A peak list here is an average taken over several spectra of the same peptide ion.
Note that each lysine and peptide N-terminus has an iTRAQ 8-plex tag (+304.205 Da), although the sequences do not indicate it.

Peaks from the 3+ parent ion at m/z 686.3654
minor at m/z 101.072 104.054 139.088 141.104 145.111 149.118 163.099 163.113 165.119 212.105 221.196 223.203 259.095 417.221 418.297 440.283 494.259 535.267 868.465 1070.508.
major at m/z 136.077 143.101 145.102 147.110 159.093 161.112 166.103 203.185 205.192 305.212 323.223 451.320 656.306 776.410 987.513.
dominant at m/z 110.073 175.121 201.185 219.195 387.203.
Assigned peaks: 175.121 y1 +R, 387.203 y3 +PD, 656.306 y6 +PGD, 868.465 y8 +IV, 535.267 b2 +N(+0.98)D, 776.410 b4 +LQ, 987.513 b7-H2O, 101.072 imm. Q, 305.212 whole tag
Proposed peptide: N(+0.98)DLQGATLAIVPGDPDR
Estimated confidence: highly likely, 90%
Next best: -
Modified residues: deamidation on N1 | Chemical formula: C81[13C]7H145N24[15N]O31 | Theoretical neutral mass: 2056.0744 Da | From protein: Uridine phosphorylase (udp, P12758) | Protein positions: 14-30 | Taxon: Escherichia coli | Residues whose order the peaks leave open: N1-D2, L3-Q4, G5-A9, I10-V11, P12-D14, P15-D16

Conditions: Organism of origin: Escherichia coli. The fragments were produced by HCD.